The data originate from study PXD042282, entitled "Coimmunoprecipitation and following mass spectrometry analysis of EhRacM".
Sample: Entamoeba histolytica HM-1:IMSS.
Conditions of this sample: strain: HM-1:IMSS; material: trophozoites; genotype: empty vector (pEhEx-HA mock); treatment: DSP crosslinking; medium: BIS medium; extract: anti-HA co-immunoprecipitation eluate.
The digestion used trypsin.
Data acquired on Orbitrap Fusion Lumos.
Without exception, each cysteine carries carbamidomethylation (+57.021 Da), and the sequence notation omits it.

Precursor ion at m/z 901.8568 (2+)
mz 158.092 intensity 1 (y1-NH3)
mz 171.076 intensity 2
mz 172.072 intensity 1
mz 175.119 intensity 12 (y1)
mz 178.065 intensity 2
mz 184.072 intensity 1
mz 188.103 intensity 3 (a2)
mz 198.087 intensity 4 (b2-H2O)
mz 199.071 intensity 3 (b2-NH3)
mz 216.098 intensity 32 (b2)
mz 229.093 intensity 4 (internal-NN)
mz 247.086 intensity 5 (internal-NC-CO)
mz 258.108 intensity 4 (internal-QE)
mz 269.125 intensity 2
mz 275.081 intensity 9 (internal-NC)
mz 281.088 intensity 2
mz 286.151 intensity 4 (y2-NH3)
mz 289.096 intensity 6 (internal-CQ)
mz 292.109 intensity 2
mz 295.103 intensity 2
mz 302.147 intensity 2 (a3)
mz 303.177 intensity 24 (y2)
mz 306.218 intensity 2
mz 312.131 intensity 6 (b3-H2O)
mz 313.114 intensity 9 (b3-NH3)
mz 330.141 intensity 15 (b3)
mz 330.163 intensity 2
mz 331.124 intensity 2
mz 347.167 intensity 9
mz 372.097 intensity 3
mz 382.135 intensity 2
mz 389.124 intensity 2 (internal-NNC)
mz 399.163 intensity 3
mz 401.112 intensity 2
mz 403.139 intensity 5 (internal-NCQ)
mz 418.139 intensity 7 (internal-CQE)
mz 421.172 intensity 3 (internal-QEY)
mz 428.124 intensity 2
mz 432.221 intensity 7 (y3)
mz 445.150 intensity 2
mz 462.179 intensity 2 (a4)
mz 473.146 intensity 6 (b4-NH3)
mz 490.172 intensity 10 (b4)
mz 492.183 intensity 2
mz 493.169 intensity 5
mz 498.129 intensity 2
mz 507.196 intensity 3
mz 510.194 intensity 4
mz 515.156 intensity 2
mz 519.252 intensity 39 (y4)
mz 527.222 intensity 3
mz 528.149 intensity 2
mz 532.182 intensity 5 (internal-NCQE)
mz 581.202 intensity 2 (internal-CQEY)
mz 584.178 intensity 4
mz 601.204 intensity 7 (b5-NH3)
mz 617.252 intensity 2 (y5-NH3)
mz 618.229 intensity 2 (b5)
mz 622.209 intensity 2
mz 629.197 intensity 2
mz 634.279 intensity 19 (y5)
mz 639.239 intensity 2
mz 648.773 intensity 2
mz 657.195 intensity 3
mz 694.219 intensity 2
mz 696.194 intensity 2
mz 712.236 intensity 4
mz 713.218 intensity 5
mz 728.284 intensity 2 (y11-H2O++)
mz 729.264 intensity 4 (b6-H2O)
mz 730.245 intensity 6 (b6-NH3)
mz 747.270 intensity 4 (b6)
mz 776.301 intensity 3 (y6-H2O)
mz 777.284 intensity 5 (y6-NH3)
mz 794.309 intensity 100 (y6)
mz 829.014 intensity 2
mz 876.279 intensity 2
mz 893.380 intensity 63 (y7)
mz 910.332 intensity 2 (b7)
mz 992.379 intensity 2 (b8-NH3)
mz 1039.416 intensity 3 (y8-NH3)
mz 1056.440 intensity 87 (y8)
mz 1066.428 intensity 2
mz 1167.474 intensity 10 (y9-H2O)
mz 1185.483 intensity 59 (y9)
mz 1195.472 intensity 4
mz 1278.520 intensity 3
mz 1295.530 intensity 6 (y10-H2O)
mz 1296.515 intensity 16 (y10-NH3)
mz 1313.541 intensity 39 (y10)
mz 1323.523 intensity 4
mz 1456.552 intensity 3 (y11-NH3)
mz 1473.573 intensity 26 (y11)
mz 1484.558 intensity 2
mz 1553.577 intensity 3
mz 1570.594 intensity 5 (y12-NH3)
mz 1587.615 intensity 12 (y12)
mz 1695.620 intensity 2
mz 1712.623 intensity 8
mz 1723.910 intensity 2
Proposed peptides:
* TNNCQEYVCDSEQR | very high
Formula: C69H107N23O30S2
Precursor error: -0.3 ppm
Intensity explained: 85%
Bonds covered: 12 of 13
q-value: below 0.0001
Protein match: Galactose/N-acetyl-D-galactosamine lectin heavy subunit 1 (hgl1, P32022)
Protein positions: 536-549
Species: Entamoeba histolytica
Precursor neutral mass: 1801.699 Da
Order not shown by the fragments: T1-N2